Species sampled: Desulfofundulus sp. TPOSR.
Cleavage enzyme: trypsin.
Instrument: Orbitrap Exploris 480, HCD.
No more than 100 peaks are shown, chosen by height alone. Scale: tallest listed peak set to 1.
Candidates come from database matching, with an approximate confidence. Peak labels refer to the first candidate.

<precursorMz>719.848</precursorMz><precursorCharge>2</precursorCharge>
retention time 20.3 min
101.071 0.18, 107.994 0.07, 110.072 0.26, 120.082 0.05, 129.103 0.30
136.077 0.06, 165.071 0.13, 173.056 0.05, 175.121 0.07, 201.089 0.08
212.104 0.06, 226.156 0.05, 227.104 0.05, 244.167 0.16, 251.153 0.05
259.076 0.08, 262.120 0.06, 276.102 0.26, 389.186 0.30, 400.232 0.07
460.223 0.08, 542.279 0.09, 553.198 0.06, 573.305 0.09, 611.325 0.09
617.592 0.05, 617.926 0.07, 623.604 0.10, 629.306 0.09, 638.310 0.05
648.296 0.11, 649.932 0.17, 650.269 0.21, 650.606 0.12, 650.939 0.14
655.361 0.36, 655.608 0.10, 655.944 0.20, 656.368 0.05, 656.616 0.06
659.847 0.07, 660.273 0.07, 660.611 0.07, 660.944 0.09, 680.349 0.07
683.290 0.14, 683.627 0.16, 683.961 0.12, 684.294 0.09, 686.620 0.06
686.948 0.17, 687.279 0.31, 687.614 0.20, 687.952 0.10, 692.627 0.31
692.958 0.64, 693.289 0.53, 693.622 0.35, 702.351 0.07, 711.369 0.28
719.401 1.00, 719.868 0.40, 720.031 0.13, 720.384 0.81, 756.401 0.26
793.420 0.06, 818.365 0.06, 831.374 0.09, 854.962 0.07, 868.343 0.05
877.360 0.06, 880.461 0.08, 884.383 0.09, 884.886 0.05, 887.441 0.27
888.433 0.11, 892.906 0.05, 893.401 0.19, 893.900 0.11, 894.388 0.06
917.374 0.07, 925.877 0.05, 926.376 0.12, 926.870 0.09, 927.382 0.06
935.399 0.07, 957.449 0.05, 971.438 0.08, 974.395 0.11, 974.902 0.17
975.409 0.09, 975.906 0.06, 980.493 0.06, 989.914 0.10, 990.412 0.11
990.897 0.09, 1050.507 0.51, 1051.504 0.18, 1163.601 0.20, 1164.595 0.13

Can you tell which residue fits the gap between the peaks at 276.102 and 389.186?
For a gap of 113.084, the match is leucine or isoleucine (L/I), with residue mass 113.084.

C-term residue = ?
Arginine, written R.

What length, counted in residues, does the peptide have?
12 residues long.

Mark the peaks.
175.121: y1
400.232: y3
756.401: y7
887.441: y8
1050.507: y9
1163.601: y10
276.102: b2
389.186: b3
683.290: b5
212.104: b2-CH4SO
259.076: b2-NH3
101.071: immonium Q
136.077: immonium Y
684.294: b5 13C
1051.504: y9 13C
1164.595: y10 13C

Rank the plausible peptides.
M[+15.9949]QLYMTPGTPQR
Confidence: 99%

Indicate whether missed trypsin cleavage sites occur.
No missed cleavages.

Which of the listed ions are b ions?
b2, b3 and b5.

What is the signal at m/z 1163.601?
m/z 1163.601 = y10; the last 10 residues (LYMTPGTPQR), charge 1+.

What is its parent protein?
FCD domain-containing protein (GFC01_13620, A0A6N7IT67, Desulfofundulus thermobenzoicus), residues 186 to 197 (not unique: other genes encoding it, 1).